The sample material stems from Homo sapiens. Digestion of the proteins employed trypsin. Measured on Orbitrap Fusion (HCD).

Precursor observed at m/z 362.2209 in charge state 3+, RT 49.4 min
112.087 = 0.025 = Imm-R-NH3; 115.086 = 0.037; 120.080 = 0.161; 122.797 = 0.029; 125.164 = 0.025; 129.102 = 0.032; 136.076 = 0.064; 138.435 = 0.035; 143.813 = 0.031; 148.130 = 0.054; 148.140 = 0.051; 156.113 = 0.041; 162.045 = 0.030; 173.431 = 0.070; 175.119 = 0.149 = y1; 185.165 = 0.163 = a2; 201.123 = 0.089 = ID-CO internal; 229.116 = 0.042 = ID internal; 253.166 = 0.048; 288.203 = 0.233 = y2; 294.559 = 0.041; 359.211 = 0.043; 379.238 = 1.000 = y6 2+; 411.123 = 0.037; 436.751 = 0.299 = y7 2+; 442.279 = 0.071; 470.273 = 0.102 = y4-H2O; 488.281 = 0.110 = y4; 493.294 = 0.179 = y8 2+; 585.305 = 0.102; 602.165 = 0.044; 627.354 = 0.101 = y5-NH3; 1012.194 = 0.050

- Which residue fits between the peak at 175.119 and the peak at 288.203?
  Peak-to-peak difference 113.084; matches leucine or isoleucine (L/I), residue mass 113.084.

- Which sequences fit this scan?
  VIDLRAELR (99%)

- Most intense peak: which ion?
  The signal at m/z 379.238 is annotated y6 2+: the last 6 residues (LRAELR), charge 2+.

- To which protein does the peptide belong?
  Scaffold attachment factor B1 (SAFB, Q15424), residues 36 to 44.